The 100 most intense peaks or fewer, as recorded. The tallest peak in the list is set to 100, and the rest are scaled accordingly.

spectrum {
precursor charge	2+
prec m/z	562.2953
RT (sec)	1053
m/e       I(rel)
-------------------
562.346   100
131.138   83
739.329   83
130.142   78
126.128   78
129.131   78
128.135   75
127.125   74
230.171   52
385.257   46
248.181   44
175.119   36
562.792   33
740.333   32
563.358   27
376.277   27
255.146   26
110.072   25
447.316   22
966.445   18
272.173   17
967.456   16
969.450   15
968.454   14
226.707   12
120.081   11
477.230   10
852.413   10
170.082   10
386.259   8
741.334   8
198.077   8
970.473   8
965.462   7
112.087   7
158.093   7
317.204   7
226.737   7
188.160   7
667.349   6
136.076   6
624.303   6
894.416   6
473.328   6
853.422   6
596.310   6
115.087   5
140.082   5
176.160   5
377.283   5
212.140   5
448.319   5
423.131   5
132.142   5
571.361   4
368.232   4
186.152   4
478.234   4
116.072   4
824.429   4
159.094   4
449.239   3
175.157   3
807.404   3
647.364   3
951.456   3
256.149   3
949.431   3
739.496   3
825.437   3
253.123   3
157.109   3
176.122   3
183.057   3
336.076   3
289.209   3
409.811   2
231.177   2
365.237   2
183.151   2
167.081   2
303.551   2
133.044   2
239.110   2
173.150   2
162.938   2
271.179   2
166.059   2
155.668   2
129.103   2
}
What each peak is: y1+ +R (175.119), y2+ +P (272.173), y3+ +L (385.257), b1+ +(tmt)-S (317.204), b2+ +C(cam) (477.230), b3+ +F (624.303), b4+ +D (739.329), b5+ +L (852.413), y1-H2O+ (157.109), y1-NH3+ (158.093), y2-NH3+ (255.146), y3-NH3+ (368.232), a1+ (289.209), a2+ (449.239), a3+ (596.310), a5+ (824.429), int. C(cam)FD (423.131), immonium R-NH3 (112.087), immonium F (120.081), immonium C(cam) (133.044), cleaved tag (230.171), reporter ion (126.128), reporter ion (127.125), reporter ion (128.135), reporter ion (129.131), reporter ion (130.142), reporter ion (131.138), reporter ion iso1 (132.142), y1+ iso1 (176.122), cleaved tag iso1 (231.177), y2-NH3+ iso1 (256.149), y3+ iso1 (386.259), b2+ iso1 (478.234), b4+ iso1 (740.333), b4+ iso2 (741.334), a5+ iso1 (825.437), b5+ iso1 (853.422)
Potential peptides:
#1 (tmt)-SC(cam)FDLPR | confident, 99%
Modifications: a TMT 6/10/11-plex tag on the N-terminus and carbamidomethylation on C2
Precursor mass error: +5.8 ppm
Bond coverage: 6 of 6
Order not shown by the fragments: none

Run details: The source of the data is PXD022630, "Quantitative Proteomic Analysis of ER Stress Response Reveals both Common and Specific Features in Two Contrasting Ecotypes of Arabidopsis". Source organism: Arabidopsis thaliana. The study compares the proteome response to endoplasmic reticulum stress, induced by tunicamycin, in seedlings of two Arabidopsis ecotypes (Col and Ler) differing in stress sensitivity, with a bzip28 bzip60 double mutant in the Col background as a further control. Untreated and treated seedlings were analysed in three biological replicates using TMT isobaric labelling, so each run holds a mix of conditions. Peptides were produced with trypsin as the protease. Tandem mass spectra were obtained on Q Exactive by means of HCD fragmentation.